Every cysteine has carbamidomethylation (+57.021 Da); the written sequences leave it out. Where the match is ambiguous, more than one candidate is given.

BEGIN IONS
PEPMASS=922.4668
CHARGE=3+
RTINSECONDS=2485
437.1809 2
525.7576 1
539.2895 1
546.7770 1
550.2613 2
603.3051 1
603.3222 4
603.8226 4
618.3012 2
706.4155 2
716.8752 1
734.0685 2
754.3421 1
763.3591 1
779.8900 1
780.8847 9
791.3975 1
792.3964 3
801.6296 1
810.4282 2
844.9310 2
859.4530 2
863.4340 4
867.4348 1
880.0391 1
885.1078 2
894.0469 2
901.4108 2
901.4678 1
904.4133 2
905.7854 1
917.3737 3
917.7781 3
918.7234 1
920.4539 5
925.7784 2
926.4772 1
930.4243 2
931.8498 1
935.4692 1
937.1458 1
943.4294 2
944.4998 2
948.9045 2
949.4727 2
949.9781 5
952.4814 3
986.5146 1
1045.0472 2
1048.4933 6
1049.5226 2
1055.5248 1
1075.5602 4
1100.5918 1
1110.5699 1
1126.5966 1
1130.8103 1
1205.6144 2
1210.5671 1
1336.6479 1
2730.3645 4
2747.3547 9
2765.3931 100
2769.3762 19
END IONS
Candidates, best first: {"LPGFSDIHPLQPQSTVQGALELM[Oxidation]DR": 0.90}
Chemical formula: C121H193N33O39S; Monoisotopic mass: 2764.3854 Da; Precursor error: -2.5 ppm; Share of listed intensity explained: 60%; Cleavages seen: 10 of 24; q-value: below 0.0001; Protein match: Probable glycine dehydrogenase (decarboxylating) subunit 2 (gcvPB, Q9A354); Protein's organism: Caulobacter vibrioides
Ions assigned:
- y3, 437.1809
- b10^2, 539.2895
- y4, 550.2613
- b11^2, 603.3222
- b11^2+i, 603.8226
- y14^2, 780.8847
- y6, 792.3964
- y15^2, 844.9310
- b16^2, 859.4530
- y7, 863.4340
- b8, 867.4348
- y16^2, 901.4678
- y8, 920.4539
- y17^2, 949.9781
- y9, 1048.4933
- b11, 1205.6144
- p, 2765.3931

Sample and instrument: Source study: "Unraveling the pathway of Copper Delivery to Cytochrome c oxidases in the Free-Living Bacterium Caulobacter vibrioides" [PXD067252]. Derived from Caulobacter vibrioides NA1000. Peptides were generated by digestion with trypsin. Mass spectrometer: timsTOF Pro.